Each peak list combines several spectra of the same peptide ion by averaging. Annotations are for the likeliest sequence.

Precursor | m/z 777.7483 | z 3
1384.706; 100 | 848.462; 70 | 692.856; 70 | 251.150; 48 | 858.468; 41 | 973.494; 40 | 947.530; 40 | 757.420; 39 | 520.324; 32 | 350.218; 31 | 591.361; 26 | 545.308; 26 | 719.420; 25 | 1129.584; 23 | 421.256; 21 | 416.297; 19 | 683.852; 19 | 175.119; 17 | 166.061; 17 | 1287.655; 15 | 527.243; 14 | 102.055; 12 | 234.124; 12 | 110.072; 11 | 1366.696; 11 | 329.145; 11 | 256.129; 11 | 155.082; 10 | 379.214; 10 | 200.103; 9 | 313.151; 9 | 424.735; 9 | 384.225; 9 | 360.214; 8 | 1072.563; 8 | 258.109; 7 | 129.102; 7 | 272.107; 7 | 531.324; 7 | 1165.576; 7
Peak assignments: immonium E 102.06, immonium H 110.07, int. PG 155.08, y1 175.12, int. AQ 200.10, b2 251.15, int. PGT 256.13, int. QE 258.11, int. PGTG 313.15, int. AQE 329.15, b3 350.22, b7++ 360.21, y6++ 379.21, y3 416.30, b4 421.26, b8++ 424.74, b5 520.32, int. PGTGVD 527.24, y4 531.32, b6 591.36, y13-H2O++ 683.85, y13++ 692.86, b7 719.42, y6 757.42, b8 848.46, y7 858.47, b9 947.53, y8 973.49, y9 1072.56, y10 1129.58, y12 1287.66, y13-H2O 1366.70, y13 1384.71
Candidate peptides:
1. IHVAVAQEVPGTGVDTPEDLKR, 99%
Formula: C101H167N29O34
Explained intensity: 91%
Stretches of unproven order: I1-H2, G11-T12, P17-E18, L20-K21

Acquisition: Derived from Escherichia coli. Precursor fragmentation: HCD.